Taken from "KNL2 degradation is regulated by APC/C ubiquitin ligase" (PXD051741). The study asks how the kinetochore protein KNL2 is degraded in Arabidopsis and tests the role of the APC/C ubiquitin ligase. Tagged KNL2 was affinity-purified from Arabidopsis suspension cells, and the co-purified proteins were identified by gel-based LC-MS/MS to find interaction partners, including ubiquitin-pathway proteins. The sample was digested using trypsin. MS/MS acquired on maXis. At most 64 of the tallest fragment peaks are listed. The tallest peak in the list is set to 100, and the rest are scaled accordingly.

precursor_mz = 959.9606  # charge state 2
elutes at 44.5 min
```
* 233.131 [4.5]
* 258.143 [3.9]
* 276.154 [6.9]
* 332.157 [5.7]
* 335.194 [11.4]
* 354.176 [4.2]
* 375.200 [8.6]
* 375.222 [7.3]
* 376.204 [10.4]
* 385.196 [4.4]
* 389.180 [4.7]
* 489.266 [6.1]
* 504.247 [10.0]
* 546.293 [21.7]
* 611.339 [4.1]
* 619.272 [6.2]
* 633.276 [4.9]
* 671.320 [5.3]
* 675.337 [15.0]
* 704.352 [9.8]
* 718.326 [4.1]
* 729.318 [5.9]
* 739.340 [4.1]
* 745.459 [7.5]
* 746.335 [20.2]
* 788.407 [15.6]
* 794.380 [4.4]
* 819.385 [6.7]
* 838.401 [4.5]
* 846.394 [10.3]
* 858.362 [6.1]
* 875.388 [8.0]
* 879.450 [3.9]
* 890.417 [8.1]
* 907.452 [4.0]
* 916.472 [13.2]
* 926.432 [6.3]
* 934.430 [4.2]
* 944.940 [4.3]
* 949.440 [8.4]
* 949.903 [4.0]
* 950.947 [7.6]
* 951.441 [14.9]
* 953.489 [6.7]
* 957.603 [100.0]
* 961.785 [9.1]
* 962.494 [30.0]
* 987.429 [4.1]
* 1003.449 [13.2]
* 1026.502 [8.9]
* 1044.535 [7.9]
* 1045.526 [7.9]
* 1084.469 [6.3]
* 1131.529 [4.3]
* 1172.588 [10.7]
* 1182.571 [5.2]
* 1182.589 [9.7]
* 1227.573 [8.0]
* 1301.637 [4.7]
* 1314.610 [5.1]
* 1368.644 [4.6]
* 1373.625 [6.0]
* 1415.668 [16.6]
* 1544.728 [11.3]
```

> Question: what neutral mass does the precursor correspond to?
The value is 1917.907 Da, the product of (m/z − 1.00728) and 2.

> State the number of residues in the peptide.
16 residues.

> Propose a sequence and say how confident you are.
#1 NLFEDQQQQLEGNVEK (prob. 0.99)

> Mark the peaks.
  258.14 y2-H2O
  276.15 y2
  375.20 b3
  375.22 y3
  489.27 y4
  504.25 b4
  546.29 y5
  619.27 b5
  675.34 y6
  729.32 b6-H2O
  788.41 y7
  846.39 y14++
  858.36 b7-NH3
  875.39 b7
  916.47 y8
  950.95 prec-H2O++
  951.44 prec-NH3++
  1003.45 b8
  1026.50 y9-H2O
  1044.54 y9
  1172.59 y10
  1227.57 b10-NH3
  1373.63 b11
  1415.67 y12
  1544.73 b13

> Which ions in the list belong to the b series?
b3, b4, b5, b7, b8, b11 and b13.